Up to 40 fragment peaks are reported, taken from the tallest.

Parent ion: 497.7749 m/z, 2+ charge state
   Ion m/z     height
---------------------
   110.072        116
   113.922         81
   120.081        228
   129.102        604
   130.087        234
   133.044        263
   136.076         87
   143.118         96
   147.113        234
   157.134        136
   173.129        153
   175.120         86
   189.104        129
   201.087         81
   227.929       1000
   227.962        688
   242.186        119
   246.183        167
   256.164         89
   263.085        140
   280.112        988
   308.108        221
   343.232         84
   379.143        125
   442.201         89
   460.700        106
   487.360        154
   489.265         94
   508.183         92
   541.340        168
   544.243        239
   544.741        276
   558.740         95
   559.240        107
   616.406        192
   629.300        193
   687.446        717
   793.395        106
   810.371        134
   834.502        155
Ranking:
1) C(cam)FAELKVK - secure
Modifications: carbamidomethylation on C1
Calculated mass: 993.5317 Da
Precursor mass error: +3.5 ppm
Cleavages seen: 6 of 7
Protein: Large ribosomal subunit protein uL30 (Rpl7, A0AAX6SSA0)
Neutral mass: 993.535 Da
Order not fixed by the main ion series: L5-K6
Assignments:
120.081  Imm-F
129.102  y1-H2O
130.087  y1-NH3
133.044  a1
147.113  y1
201.087  internal-AE
242.186  internal-LK
246.183  y2
280.112  a2
308.108  b2
379.143  b3
487.360  y4
489.265  precursor-NH3++
508.183  b4
616.406  y5
687.446  y6
834.502  y7

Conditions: Organisms in this study: Mus musculus and Heterocephalus glaber. The sample: extract: in-gel tryptic digest. Proteolysis was carried out with trypsin. Run on Orbitrap Exploris 480, fragmented with HCD.